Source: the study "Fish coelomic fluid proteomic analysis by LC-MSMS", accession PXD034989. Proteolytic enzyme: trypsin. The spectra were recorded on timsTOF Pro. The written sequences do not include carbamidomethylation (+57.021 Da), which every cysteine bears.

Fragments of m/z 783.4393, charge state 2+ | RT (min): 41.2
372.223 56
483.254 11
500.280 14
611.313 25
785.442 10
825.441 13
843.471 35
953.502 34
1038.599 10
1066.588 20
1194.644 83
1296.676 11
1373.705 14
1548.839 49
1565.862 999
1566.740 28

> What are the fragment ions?
372.22 (y3), 500.28 (y4), 1296.68 (y11), 611.31 (b5), 825.44 (b7), 953.50 (b8), 1066.59 (b9), 1194.64 (b10), 483.25 (y4-NH3), 1565.86 (precursor)

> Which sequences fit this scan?
* LRPEDITQIQPQK - 0.99

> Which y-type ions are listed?
y3, y4 and y11.

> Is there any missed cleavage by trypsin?
No missed cleavages.

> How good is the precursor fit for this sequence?
m/z (calc) = 783.4359; error = +4.3 ppm.

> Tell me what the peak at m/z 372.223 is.
m/z 372.223 is labelled y3, which refers to the last 3 residues (PQK), charge 1+.